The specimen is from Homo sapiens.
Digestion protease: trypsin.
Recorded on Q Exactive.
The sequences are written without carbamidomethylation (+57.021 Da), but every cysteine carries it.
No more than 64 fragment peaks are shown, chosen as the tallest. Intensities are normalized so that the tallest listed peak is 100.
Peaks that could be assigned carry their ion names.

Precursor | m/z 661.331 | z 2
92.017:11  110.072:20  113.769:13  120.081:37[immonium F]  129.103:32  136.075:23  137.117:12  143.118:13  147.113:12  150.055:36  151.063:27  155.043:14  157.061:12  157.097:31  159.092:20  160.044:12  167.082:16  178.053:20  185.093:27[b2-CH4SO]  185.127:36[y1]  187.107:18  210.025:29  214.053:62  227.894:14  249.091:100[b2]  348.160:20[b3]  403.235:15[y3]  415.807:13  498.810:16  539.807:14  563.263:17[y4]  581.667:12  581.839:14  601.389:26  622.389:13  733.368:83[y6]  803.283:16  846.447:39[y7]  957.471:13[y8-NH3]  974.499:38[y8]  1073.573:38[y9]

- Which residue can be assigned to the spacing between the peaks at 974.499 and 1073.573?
  Measured gap 99.074 versus residue mass 99.068: a match to valine (V).

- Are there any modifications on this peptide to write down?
  Modified: yes (oxidation on M2 and a heavy SILAC label on R11).

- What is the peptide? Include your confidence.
  TM(+15.99)VQLGICAFR(+10.01)
Confidence in the match: very likely, 90%
Also possible: none in contention

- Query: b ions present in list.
  b2 and b3.

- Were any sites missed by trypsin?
  None were missed.